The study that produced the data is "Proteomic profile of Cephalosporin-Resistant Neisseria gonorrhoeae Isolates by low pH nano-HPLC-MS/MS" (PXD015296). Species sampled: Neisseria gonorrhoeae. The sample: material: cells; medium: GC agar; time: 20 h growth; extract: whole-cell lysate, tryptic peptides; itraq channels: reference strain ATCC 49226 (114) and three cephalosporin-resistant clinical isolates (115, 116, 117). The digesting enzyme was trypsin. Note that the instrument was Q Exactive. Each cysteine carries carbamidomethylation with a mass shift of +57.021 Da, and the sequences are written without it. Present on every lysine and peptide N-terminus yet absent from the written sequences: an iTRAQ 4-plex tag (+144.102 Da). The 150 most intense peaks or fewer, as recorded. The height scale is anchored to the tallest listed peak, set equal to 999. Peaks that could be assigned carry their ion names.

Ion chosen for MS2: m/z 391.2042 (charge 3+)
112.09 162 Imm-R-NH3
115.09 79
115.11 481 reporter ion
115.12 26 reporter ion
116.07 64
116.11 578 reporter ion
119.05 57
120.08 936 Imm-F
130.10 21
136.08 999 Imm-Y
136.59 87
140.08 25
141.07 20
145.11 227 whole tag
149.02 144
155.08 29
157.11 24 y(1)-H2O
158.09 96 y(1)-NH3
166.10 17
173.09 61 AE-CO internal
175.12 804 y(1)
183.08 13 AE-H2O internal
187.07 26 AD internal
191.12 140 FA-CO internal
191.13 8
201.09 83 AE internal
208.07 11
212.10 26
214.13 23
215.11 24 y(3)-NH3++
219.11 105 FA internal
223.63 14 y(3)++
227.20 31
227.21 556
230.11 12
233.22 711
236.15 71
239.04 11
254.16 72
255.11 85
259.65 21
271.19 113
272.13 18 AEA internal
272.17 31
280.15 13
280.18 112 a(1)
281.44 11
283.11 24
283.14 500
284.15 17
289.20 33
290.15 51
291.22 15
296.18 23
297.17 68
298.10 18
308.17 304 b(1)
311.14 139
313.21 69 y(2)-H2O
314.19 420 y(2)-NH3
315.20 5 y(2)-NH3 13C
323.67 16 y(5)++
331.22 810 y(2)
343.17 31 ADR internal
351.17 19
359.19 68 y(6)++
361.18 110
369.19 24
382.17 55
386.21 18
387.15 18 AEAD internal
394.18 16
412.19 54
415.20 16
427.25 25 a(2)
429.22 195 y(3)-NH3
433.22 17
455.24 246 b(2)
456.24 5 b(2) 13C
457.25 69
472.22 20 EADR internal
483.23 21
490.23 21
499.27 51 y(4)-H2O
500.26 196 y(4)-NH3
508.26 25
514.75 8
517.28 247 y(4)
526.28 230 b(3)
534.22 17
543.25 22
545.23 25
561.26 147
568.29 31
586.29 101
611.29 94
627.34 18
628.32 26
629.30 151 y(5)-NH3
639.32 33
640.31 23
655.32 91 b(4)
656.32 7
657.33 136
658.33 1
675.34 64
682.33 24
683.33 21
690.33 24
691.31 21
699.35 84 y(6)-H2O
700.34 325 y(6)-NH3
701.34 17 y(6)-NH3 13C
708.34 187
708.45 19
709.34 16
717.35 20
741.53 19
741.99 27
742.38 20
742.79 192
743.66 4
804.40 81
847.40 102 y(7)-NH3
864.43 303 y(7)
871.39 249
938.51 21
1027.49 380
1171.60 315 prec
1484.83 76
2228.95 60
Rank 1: YFAEADRR, probability 99%
PTMs: only the fixed ones; Theoretical neutral mass: 1170.5904 Da; Error: +0.4 ppm; Backbone bonds with an ion: 7 of 7; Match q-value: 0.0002; Species: Neisseria gonorrhoeae; Stretches of unproven order: none